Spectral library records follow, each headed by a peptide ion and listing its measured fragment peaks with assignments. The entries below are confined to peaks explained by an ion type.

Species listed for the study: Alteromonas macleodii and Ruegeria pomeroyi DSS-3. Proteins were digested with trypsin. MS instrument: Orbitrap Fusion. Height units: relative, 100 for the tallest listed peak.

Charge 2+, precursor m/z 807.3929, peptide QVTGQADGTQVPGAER
175.1184 10 y1
200.1385 29 a2
228.1334 10 b2
287.1360 7 y2-NH3
304.1600 8 y2
512.2468 9 y5-NH3
529.2730 100 y5
568.2727 10 b6-NH3
798.3809 29 precursor-H2O^2+
914.4690 15 y9
1029.4854 29 y10
1100.5393 12 y11
1285.6124 15 y13
1386.6511 31 y14
Probability correct: 0.99

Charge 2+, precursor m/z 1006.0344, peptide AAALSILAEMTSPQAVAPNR
175.1185 22 y1
185.1283 15 AL internal
201.1239 15 LS internal
214.1182 43 b3
272.1592 10 ALS internal
283.1393 38 APN internal
343.1954 11 AALS internal
386.2125 95 y3
396.2247 91 b5-H2O
414.2342 21 b5
457.2510 96 y4
467.2610 15 PQAVA internal
509.3099 47 b6-H2O
527.3190 19 b6
556.3156 12 y5
852.4672 92 y8
939.4991 53 y9
1040.5486 91 y10
1171.5789 54 y11
1371.6561 100 y13
1484.7517 91 y14
Probability correct: 0.99

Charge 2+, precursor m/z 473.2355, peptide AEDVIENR
158.0925 11 y1-NH3
173.0921 99 a2
175.1189 57 y1
183.0763 16 b2-H2O
187.1078 28 DV-CO internal
201.0869 60 b2
215.1022 6 DV internal
215.1386 12 IE-CO internal
227.0662 12 ED-H2O internal
243.1339 18 IE internal
244.0919 8 EN internal
245.0762 14 ED internal
272.1349 15 y2-NH3
289.1617 38 y2
316.1138 49 b3
387.1886 11 a4
415.1834 5 b4
418.2041 34 y3
531.2883 73 y4
630.3569 34 y5
728.3603 8 y6-NH3
745.3835 100 y6
856.4111 7 y7-H2O
874.4241 6 y7
Probability correct: 0.99

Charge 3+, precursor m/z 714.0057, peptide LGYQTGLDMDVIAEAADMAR
157.1332 10 IA-CO internal
171.1124 8 b2
173.0918 16 AE-CO internal
175.1188 30 y1
185.1284 13 IA internal
201.0868 18 AE internal
212.1024 5 QT-H2O internal
229.1315 6 y2-NH3
230.1130 10 QT internal
246.1558 9 y2
247.0742 9 DM internal
272.1236 6 AEA internal
292.1288 5 YQ internal
314.1697 5 IAE internal
362.1007 11 DMD internal
377.1961 42 y3
462.2365 9 b4
492.2227 26 y4
545.2700 6 b5-H2O
563.2600 44 y5
602.2925 5 b6-H2O
634.2975 63 y6
733.3925 6 b7
745.3266 7 y7-H2O
763.3389 54 y7
834.3772 100 y8
848.4152 12 b8
947.4601 30 y9
1094.4808 35 b10
1175.5468 8 b11-H2O
1193.5527 16 b11
Probability correct: 0.99

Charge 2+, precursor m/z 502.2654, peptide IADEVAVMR
157.1332 80 a2
158.0921 9 y1-NH3
159.0760 7 AD-CO internal
171.1125 6 VA internal
175.1187 37 y1
185.1281 100 b2
187.0712 11 AD internal
201.1230 26 EV-CO internal
217.0808 5 DE-CO internal
229.1178 59 EV internal
245.0762 14 DE internal
289.1328 7 y2-NH3
300.1551 19 b3
306.1592 8 y2
316.1134 9 ADE internal
344.1447 6 DEV internal
388.1977 4 y3-NH3
405.2267 10 y3
415.1806 10 ADEV internal
476.2639 38 y4
575.3326 33 y5
686.3641 5 y6-H2O
704.3749 29 y6
819.4005 81 y7
872.4334 5 y8-H2O
890.4397 60 y8
Probability correct: 0.99